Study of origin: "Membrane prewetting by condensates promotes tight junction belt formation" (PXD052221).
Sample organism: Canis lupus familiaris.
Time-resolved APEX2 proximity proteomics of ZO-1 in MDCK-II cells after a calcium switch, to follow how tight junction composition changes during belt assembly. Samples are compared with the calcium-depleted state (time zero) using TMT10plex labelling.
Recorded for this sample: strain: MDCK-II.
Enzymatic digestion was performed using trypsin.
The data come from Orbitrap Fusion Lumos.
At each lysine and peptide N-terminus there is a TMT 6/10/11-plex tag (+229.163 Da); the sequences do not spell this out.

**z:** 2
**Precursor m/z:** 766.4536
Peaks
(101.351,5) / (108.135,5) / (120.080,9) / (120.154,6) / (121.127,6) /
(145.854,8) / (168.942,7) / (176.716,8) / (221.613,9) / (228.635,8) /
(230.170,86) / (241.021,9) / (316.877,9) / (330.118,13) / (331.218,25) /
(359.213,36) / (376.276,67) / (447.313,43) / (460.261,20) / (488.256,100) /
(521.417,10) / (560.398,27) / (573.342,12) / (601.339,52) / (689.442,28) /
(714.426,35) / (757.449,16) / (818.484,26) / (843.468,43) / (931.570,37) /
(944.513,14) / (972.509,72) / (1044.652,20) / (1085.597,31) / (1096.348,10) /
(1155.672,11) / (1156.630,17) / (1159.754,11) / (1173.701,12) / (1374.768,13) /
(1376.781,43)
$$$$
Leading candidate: EEILEEIAK
Confidence: 99%
Elemental formula: C63[13C]8H120N12[15N]2O22
Calculated monoisotopic mass: 1530.8911 Da
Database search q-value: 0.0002
Taxon: Canis lupus
Order taken from the database: none
Fragment annotation: whole tag = 230.170 | a1 = 331.218 | b1 = 359.213 | y1 = 376.276 | y2 = 447.313 | a2 = 460.261 | b2 = 488.256 | y3 = 560.398 | a3 = 573.342 | b3 = 601.339 | y4 = 689.442 | b4 = 714.426 | precursor-H2O++ = 757.449 | y5 = 818.484 | b5 = 843.468 | y6 = 931.570 | a6 = 944.513 | b6 = 972.509 | y7 = 1044.652 | b7 = 1085.597 | y8-H2O = 1155.672 | b8 = 1156.630 | y8 = 1173.701